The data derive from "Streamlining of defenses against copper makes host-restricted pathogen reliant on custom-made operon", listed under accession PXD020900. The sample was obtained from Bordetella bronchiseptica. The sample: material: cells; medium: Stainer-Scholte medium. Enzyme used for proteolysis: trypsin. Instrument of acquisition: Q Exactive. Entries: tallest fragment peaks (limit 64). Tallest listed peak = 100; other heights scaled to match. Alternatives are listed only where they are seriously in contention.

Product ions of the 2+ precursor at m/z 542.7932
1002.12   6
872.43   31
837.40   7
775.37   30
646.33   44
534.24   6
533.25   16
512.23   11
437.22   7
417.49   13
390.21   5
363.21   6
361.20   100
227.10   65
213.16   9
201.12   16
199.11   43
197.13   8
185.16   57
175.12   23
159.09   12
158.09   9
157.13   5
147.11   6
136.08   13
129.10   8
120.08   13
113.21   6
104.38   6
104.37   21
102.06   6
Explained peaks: y(1) +R (175.12), y(2) +W (361.20), y(4) +GD (533.25), y(5) +L (646.33), y(6) +E (775.37), y(7) +P (872.43), b(2) +LV (213.16), y(1)-NH3 (158.09), a(2) (185.16), internal VP (197.13), internal PE-CO (199.11), internal PE (227.10), internal PELGD (512.23), imm. E (102.06), imm. W (159.09)
Possible identities:
1) LVPELGDWR, probability 0.99
Mods: none
Molecular formula: C50H77N13O14
Monoisotopic mass: 1083.5713 Da
Intensity explained: 76%
Backbone bonds with an ion: 6 of 8
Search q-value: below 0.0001
Organism: Bordetella bronchiseptica
Measured neutral mass: 1083.572 Da